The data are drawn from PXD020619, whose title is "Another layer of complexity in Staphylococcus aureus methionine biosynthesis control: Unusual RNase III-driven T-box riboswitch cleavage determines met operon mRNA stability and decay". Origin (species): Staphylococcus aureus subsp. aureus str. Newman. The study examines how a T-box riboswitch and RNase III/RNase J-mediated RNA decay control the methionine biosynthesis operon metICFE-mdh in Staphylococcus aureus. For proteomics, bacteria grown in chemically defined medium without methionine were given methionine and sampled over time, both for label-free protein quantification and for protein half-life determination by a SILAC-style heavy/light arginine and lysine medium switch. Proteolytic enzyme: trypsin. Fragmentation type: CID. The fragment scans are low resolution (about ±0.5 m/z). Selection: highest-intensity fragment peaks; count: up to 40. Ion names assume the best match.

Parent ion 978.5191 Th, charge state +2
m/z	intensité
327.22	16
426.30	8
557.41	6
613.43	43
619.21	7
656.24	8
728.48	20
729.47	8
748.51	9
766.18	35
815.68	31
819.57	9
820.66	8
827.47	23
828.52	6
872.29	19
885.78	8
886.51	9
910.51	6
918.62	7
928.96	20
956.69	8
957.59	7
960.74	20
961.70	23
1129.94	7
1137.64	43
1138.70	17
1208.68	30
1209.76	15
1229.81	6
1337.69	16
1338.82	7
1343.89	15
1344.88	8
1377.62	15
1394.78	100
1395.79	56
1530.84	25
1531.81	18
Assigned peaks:
613.43 y5+
728.48 y6+ +D
827.47 y7+ +V
1137.64 y9+ +YF
1208.68 y10+ +A
1337.69 y11+ +E
1394.78 y12+ +G
1530.84 y13+ +K(+8.01)
766.18 y13++
815.68 y14++ +V
872.29 y15++ +I
928.96 y16++ +N
327.22 b3+ +VNI
426.30 b4+ +V
748.51 b7+ +K(+8.01)GE
819.57 b8+ +A
1343.89 b12+
886.51 b16++
1377.62 y12-NH3+
729.47 y6+ 13C
828.52 y7+ 13C
1138.70 y9+ 13C
1209.76 y10+ 13C
1338.82 y11+ 13C
1344.88 b12+ 13C
1395.79 y12+ 13C
1531.81 y13+ 13C
Interpretation: VNIVK(+8.01)GEAYFVDNNSLR(+10.01), almost certain
Error: +0.3 ppm; Backbone bonds with an ion: 12 of 16; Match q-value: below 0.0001; Measured neutral mass: 1955.024 Da